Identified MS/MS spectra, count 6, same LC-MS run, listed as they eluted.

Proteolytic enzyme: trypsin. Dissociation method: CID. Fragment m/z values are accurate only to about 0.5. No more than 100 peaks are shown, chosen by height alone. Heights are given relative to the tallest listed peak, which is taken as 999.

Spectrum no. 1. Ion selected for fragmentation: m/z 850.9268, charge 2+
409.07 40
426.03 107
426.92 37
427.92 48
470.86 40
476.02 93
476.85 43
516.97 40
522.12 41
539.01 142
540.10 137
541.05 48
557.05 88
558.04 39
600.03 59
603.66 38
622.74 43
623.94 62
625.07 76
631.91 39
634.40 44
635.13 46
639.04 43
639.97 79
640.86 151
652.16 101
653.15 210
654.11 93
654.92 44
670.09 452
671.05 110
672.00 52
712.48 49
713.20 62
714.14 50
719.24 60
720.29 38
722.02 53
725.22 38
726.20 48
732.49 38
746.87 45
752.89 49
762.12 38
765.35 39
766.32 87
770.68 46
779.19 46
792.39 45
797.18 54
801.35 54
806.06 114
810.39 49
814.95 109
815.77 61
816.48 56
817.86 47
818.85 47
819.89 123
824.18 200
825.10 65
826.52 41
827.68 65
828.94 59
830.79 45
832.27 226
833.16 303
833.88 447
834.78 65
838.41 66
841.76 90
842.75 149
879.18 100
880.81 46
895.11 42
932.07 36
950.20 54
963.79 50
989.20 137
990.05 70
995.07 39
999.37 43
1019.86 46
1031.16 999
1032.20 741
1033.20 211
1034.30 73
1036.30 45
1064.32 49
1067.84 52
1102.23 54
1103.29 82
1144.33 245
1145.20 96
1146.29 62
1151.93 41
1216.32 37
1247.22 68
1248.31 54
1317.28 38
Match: ENEALLPQSSGVTAER (0.90)
Calculated mass: 1699.8377 Da; Share of listed intensity explained: 39%; Bond coverage: 5 of 15; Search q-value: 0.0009; Order taken from the database: E1-L5, P7-Q8, S10-V12, T13-R16
Matched peaks: 426.03 (b(4)-H2O), 476.02 (y(4)), 539.01 (b(5)-H2O), 557.05 (b(5)), 652.16 (b(6)-H2O), 653.15 (b(6)-NH3), 654.11 (b(6)-NH3 M+1), 670.09 (b(6)), 671.05 (b(6) M+1), 719.24 (y(7)), 806.06 (y(8)), 841.76 (p-H2O 2+), 1031.16 (y(10)), 1032.20 (y(10) M+1), 1144.33 (y(11)), 1145.20 (y(11) M+1)

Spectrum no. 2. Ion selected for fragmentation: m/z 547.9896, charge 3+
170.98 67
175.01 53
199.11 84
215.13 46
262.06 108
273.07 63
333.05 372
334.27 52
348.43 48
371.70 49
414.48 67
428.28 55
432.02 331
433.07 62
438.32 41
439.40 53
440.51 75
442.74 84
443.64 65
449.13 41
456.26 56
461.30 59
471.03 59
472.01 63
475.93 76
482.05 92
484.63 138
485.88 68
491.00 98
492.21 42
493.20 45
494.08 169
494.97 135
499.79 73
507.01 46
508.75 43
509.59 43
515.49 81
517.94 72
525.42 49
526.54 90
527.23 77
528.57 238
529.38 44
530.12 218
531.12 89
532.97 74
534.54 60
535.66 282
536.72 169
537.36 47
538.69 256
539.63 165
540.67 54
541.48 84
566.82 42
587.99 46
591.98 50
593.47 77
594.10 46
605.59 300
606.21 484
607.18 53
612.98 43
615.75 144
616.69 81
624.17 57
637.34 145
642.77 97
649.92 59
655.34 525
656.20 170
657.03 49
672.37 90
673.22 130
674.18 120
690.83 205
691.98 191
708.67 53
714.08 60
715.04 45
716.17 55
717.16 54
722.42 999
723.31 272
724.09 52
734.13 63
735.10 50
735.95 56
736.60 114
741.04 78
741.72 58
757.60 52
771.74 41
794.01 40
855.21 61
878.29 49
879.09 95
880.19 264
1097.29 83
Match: VVVASVGDKLEIVASR (0.99)
Calculated mass: 1640.9461 Da; Share of listed intensity explained: 36%; Bond coverage: 11 of 15; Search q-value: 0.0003; Order taken from the database: V6-K9
Matched peaks: 170.98 (a(2)), 175.01 (y(1)), 199.11 (b(2)), 262.06 (y(2)), 333.05 (y(3)), 432.02 (y(4)), 433.07 (y(4) M+1), 456.26 (b(5)), 482.05 (y(14) 3+), 484.63 (b(10) 2+), 606.21 (b(12) 2+), 637.34 (y(12) 2+), 655.34 (b(13) 2+), 673.22 (y(13) 2+), 690.83 (b(14) 2+), 722.42 (y(14) 2+), 855.21 (b(9)), 1097.29 (b(11))

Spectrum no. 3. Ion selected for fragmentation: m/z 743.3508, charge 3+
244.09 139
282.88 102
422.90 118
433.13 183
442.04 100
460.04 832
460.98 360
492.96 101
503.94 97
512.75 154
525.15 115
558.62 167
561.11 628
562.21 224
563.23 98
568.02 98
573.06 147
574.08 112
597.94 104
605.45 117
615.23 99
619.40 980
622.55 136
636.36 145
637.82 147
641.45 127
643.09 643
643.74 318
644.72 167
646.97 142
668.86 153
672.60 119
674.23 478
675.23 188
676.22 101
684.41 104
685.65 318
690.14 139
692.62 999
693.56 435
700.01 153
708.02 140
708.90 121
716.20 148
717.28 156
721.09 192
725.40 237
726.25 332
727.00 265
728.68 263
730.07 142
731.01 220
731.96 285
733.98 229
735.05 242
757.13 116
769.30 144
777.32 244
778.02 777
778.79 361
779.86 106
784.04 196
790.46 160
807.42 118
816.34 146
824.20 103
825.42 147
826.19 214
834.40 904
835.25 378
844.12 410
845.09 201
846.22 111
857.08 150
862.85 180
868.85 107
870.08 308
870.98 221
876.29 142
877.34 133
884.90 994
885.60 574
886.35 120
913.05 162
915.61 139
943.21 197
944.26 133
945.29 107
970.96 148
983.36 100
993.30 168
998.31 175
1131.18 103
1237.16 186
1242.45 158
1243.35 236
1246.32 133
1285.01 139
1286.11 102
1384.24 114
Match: YEDNFDSNSNVVVAITPTDK (0.90)
Calculated mass: 2227.0281 Da; Share of listed intensity explained: 34%; Bond coverage: 6 of 19; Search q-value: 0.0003; Order taken from the database: Y1-D6, S7-V11, V13-A14, P17-K20
Matched peaks: 442.04 (y(4)-H2O), 460.04 (y(4)), 503.94 (b(4)-H2O), 561.11 (y(5)), 562.21 (y(5) M+1), 643.09 (b(11) 2+), 674.23 (y(6)), 675.23 (y(6) M+1), 692.62 (b(12) 2+), 778.02 (b(14) 2+), 784.04 (b(6)), 834.40 (b(15) 2+), 844.12 (y(8)), 845.09 (y(8) M+1), 884.90 (b(16) 2+), 943.21 (y(9)), 944.26 (y(9) M+1)

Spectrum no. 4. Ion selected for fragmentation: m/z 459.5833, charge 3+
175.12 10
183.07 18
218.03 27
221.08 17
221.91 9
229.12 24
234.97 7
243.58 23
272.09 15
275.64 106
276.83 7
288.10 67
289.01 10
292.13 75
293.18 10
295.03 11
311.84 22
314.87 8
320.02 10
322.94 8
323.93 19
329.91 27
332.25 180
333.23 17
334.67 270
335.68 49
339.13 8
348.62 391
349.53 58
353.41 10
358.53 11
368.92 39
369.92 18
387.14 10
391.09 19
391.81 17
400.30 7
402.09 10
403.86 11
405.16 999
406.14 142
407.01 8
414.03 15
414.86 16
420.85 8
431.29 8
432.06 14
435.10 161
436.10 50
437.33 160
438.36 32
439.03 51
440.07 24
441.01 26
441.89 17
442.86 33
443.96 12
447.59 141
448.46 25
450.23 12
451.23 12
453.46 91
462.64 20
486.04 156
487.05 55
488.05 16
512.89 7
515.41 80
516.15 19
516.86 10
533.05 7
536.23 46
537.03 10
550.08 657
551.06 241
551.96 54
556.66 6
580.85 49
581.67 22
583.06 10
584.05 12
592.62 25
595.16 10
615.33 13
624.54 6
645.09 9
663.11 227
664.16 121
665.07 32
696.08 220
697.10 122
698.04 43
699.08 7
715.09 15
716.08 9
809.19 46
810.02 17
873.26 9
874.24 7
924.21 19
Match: ESMRPLLDFLR (0.99)
Calculated mass: 1375.7282 Da; Share of listed intensity explained: 62%; Bond coverage: 7 of 10; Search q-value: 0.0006; Order taken from the database: E1-S2, P5-L6, L10-R11
Matched peaks: 218.03 (y(3) 2+), 275.64 (y(4) 2+), 288.10 (y(2)), 329.91 (b(3)-H2O), 332.25 (y(5) 2+), 348.62 (b(6)-H2O 2+), 405.16 (b(7)-H2O 2+), 435.10 (y(3)), 436.10 (y(3) M+1), 437.33 (y(7) 2+), 453.46 (p-H2O 3+), 486.04 (b(4)-H2O), 515.41 (y(8) 2+), 550.08 (y(4)), 551.06 (y(4) M+1), 580.85 (y(9) 2+), 663.11 (y(5)), 664.16 (y(5) M+1)

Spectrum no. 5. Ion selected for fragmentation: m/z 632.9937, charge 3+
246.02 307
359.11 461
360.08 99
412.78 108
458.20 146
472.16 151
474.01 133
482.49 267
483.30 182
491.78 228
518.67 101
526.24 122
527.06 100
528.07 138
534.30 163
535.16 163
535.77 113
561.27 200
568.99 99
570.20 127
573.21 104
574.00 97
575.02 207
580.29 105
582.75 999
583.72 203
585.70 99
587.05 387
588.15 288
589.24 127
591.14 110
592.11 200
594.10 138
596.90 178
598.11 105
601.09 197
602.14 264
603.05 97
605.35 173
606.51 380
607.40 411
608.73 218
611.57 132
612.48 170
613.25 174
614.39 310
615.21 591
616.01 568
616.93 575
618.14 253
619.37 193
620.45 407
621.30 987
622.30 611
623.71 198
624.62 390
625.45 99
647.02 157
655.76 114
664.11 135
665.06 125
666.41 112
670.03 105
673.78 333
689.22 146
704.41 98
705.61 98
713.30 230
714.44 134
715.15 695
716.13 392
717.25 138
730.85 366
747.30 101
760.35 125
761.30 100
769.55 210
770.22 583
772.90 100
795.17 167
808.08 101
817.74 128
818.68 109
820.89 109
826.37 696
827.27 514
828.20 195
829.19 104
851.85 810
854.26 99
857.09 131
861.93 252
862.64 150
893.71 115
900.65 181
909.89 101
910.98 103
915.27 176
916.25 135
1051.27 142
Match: QQFFLC(+57.02)SASLQDIIAR (0.99)
Calculated mass: 1895.9564 Da; Share of listed intensity explained: 32%; Bond coverage: 12 of 15; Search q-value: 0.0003; Order taken from the database: C6-A8
Matched peaks: 246.02 (y(2)), 359.11 (y(3)), 360.08 (y(3) M+1), 458.20 (y(8) 2+), 472.16 (y(4)), 491.78 (b(8) 2+), 535.16 (b(9) 2+), 582.75 (b(10)-H2O 2+), 587.05 (y(5)), 616.93 (y(11) 2+), 655.76 (b(11) 2+), 664.11 (b(5)), 673.78 (y(12) 2+), 713.30 (b(12) 2+), 715.15 (y(6)), 716.13 (y(6) M+1), 747.30 (y(13) 2+), 770.22 (b(13) 2+), 820.89 (y(14) 2+), 826.37 (b(14) 2+), 861.93 (b(15) 2+), 915.27 (y(8))

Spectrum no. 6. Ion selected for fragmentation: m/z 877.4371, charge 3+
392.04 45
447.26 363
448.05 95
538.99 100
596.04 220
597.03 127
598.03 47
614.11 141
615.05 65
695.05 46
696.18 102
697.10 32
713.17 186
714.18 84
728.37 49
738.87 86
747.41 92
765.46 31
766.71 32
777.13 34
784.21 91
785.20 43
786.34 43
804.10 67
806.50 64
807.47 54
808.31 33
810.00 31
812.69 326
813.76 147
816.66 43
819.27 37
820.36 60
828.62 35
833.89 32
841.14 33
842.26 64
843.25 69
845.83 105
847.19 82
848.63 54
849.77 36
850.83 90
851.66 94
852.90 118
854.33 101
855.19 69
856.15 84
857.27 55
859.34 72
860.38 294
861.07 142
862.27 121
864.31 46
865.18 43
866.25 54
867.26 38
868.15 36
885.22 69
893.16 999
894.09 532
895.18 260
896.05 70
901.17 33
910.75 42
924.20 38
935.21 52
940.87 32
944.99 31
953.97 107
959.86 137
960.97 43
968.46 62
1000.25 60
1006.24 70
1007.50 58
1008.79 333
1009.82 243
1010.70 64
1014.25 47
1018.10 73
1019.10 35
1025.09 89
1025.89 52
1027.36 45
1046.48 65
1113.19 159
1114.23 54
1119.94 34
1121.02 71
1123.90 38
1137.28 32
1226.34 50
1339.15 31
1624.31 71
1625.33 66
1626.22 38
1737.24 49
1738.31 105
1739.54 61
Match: TSLVNVVATGGYSEDMIPTVGFNMK (0.99)
Calculated mass: 2629.2768 Da; Share of listed intensity explained: 46%; Bond coverage: 11 of 24; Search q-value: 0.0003; Order taken from the database: T1-V6, G10-D15, P18-T19, N23-K25
Matched peaks: 392.04 (y(3)), 447.26 (y(8) 2+), 538.99 (y(4)), 596.04 (y(5)), 614.11 (b(6)), 615.05 (b(6) M+1), 696.18 (b(7)-NH3), 697.10 (b(7)-NH3 M+1), 713.17 (b(7)), 714.18 (b(7) M+1), 747.41 (b(15) 2+), 784.21 (b(8)), 785.20 (b(8) M+1), 812.69 (b(16) 2+), 860.38 (b(17)-H2O 2+), 885.22 (b(9)), 893.16 (y(8)), 894.09 (y(8) M+1), 968.46 (b(19) 2+), 1006.24 (y(9)), 1008.79 (y(19) 2+), 1046.48 (b(21) 2+), 1119.94 (b(22) 2+), 1137.28 (y(10))